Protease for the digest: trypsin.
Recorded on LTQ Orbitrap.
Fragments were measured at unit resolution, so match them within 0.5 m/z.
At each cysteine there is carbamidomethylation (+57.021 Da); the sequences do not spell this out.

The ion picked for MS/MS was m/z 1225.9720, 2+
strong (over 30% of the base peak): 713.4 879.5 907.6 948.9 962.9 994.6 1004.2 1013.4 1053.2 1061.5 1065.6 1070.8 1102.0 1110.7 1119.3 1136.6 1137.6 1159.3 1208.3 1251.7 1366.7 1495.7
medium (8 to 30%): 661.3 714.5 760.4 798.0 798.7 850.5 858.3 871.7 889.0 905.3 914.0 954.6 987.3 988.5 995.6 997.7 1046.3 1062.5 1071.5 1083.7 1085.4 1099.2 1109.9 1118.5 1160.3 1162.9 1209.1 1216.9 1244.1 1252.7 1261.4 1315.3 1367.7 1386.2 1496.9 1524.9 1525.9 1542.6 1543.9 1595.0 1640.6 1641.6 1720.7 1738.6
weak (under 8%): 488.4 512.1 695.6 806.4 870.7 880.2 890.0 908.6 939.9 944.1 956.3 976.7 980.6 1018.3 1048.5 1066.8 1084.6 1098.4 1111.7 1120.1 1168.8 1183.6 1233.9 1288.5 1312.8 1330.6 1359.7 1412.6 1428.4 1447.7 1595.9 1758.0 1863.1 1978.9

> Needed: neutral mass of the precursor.
2449.929 Da, obtained as 2 × (m/z − 1.00728).

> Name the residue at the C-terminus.
Arginine, R.

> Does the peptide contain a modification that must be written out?
Yes. On the peptide: phosphorylation on S4 and phosphorylation on S5.

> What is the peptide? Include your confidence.
DDES(ph)S(ph)YVEDDAASGHPGALLSR, 0.95

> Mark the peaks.
y4: 488.4
y7-H2O: 695.6
y7: 713.4
y7 isotope: 714.5
y16++: 798.0
y8: 850.5
b7-H3PO4: 858.3
y17++: 879.5
y9: 907.6
y9 isotope: 908.6
y18-H3PO4++: 914.0
b7: 956.3
y18++: 962.9
y10-H2O: 976.7
b8-H3PO4: 987.3
y10: 994.6
y10 isotope: 995.6
y19-H3PO4++: 997.7
y19++ or b20-H3PO4++: 1046.3
y11-NH3: 1048.5
y11: 1065.6
b8: 1085.4
y12-H2O: 1118.5
y12: 1136.6
y12 isotope: 1137.6
y21++: 1168.8
parent-H2O++: 1216.9
y13: 1251.7
y13 isotope: 1252.7
b11-H3PO4: 1288.5
b10: 1315.3
b12-H3PO4: 1359.7
y14: 1366.7
y14 isotope: 1367.7
b11: 1386.2
y15: 1495.7
y15 isotope: 1496.9
y16: 1595.0
y16 isotope: 1595.9
b15-H3PO4: 1640.6
b15: 1738.6
y17: 1758.0
b19-H3PO4: 1978.9

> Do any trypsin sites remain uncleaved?
None.

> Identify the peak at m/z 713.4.
At m/z 713.4 the ion is y7, which denotes the last 7 residues (PGALLSR), charge 1+.

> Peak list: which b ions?
b7, b8, b10, b11 and b15.